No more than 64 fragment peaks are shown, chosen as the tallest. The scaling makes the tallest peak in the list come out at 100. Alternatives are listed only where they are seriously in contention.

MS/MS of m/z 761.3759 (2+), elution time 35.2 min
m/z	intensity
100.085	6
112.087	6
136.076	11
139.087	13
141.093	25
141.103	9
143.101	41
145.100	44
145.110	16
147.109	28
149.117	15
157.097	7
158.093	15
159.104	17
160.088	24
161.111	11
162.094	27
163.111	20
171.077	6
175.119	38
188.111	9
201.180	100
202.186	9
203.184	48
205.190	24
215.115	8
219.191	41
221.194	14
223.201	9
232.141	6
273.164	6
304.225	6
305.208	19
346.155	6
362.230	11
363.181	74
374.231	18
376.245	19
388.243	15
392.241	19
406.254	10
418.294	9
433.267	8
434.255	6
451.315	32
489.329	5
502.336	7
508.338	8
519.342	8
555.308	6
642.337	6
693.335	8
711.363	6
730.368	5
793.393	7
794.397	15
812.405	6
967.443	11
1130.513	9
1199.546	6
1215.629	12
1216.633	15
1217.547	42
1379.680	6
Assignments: [(175.119, "y1+ +R"), (232.141, "y2+ +G"), (363.181, "y3+ +M"), (793.393, "y7+"), (967.443, "y9+ +SS"), (1130.513, "y10+ +Y"), (392.241, "b1+ +[iTRAQ8plex]-S"), (555.308, "b2+ +Y"), (642.337, "b3+ +S"), (158.093, "y1-NH3+"), (215.115, "y2-NH3+"), (346.155, "y3-NH3+"), (711.363, "b4-H2O+"), (812.405, "b5-H2O+"), (112.087, "R-NH3 immonium"), (136.076, "Y immonium")]
Top hit: [iTRAQ8plex]-SYSSTLTDMGR
How sure: secure, 99%
Close rivals: -
Chemical formula: C56[13C]7H104N17[15N]O23S | Precursor error: -4.9 ppm | Bond coverage: 7 of 10 | Neutral mass: 1520.737 Da | Order not shown by the fragments: T5-D8

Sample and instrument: Origin (species): Homo sapiens. Sample conditions: material: uterosacral ligament connective tissue. Digested with trypsin. Instrument | Q Exactive.